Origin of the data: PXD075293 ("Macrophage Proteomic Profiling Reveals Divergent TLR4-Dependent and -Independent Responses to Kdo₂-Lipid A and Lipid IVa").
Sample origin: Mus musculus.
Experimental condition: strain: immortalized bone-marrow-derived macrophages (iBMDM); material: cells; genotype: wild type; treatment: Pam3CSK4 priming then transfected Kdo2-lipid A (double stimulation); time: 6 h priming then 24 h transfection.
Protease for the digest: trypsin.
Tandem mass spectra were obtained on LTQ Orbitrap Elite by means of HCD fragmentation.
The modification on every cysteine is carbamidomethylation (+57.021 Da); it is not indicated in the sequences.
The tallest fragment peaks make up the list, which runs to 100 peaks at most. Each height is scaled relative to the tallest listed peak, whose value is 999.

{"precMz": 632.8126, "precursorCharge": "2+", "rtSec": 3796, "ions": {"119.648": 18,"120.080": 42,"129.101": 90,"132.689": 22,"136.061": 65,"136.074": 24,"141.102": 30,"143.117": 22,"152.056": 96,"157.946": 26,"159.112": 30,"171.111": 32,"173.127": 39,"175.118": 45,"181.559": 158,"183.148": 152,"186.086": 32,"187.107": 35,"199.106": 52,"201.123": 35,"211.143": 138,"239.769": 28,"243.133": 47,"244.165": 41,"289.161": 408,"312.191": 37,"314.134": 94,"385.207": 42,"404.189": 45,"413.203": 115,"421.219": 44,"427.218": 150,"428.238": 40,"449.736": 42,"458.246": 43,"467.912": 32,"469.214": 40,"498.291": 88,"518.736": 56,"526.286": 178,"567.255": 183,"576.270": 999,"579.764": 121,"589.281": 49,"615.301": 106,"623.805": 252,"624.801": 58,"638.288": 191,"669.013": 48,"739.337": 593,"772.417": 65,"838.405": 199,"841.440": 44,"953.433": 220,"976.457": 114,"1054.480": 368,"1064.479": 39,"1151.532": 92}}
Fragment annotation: 175.118 (y1+), 289.161 (y2+), 404.189 (y3+), 567.255 (y4+), 638.288 (y5+), 739.337 (y6+), 838.405 (y7+), 953.433 (y8+), 1054.480 (y9+), 1151.532 (y10+), 576.270 (y10++), 211.143 (b2+), 312.191 (b3+), 427.218 (b4+), 526.286 (b5+), 976.457 (b9+), 518.736 (y9-H2O++), 183.148 (a2+), 498.291 (a5+), 623.805 (precursor-H2O++), 171.111 (internal PT-CO), 173.127 (internal VT-CO), 199.106 (internal PT), 201.123 (internal VT), 314.134 (internal PTD), 413.203 (internal PTDV), 136.074 (Imm-Y)
Call: LPTDVTAYDNR, 99%
Molecular formula: C54H85N15O20
Precursor mass error: +0.9 ppm
Explained intensity: 75%
From protein: NudC domain-containing protein 1 (Nudcd1, Q6PIP5)
Protein's organism: Mus musculus
Precursor neutral mass: 1263.611 Da